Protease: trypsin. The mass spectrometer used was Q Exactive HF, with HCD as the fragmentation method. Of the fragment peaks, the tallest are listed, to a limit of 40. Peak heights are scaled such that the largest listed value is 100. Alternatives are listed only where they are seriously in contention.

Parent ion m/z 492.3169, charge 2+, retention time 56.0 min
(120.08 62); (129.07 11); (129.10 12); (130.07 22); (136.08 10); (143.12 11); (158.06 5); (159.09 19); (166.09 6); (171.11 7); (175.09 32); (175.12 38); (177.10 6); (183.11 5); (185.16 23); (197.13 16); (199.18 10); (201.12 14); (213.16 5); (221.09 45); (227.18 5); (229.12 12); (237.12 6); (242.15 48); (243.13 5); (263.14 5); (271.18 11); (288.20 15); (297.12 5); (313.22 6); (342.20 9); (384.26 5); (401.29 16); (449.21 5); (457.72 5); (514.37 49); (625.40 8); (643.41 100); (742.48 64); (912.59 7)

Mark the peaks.
b2 = 129.07; int(GL-CO) = 143.12; int(GL) = 171.11; y1 = 175.12; int(LV-CO) = 185.16; int(LL-CO) = 199.18; int(VE-CO) = 201.12; int(LV) = 213.16; int(LL) = 227.18; int(VE) = 229.12; b3 = 242.15; int(EL) = 243.13; y2-NH3 = 271.18; y2 = 288.20; int(LVE) = 342.20; y3-NH3 = 384.26; y3 = 401.29; y4 = 514.37; y5-H2O = 625.40; y5 = 643.41; y6 = 742.48; y8 = 912.59

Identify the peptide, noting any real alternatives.
  AGLVELLLR - 0.99

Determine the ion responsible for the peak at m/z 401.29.
The peak at m/z 401.29 is y3: the last 3 residues (LLR), charge 1+.

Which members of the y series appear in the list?
y1, y2, y3, y4, y5, y6 and y8.

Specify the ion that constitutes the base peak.
m/z 643.41 is identified as y5, representing the last 5 residues (ELLLR), charge 1+.

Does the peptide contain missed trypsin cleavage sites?
No site was missed.